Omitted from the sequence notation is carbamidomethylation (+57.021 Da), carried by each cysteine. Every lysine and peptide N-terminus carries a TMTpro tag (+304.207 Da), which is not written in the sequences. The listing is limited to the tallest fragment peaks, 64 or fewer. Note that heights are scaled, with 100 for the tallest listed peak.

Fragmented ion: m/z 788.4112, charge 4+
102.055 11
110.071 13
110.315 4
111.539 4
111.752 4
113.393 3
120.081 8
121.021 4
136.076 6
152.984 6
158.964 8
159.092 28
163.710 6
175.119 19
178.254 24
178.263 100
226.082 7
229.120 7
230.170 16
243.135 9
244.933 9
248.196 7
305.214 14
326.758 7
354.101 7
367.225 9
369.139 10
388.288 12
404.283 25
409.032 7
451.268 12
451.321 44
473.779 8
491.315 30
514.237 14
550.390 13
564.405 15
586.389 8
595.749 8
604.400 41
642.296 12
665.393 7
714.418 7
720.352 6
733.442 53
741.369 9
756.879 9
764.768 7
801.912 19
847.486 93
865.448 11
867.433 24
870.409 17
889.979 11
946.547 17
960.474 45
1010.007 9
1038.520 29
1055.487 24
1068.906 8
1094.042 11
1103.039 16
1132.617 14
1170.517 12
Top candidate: VSLENVEGVWMKDGQEVQHSDR - very high, 99%
Error: +3.0 ppm
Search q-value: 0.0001
From protein: Titin (Ttn, A2ASS6)
Species: Mus musculus
Neutral mass: 3149.616 Da
Identified fragments: y1 at 175.119, y4 at 514.237, y5 at 642.296, y6 at 741.369, y7 at 870.409, y9 at 1055.487, y10 at 1170.517, y11++ at 801.912, y12++ at 867.433, y13++ at 960.474, y14++ at 1010.007, y15++ at 1038.520, y16++ at 1103.039, b1 at 404.283, b2 at 491.315, b3 at 604.400, b4 at 733.442, b5 at 847.486, b6 at 946.547, b8 at 1132.617, y16-H2O++ at 1094.042, b3-H2O at 586.389, internal VE at 229.120, internal LE at 243.135, immonium E at 102.055, immonium H at 110.071, immonium W at 159.092, cleaved tag at 305.214

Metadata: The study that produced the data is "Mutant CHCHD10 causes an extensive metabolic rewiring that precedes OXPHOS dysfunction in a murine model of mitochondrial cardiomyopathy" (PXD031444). organism=Mus musculus. Enzyme used for proteolysis: trypsin. Instrument = Orbitrap Fusion Lumos; fragmentation = HCD.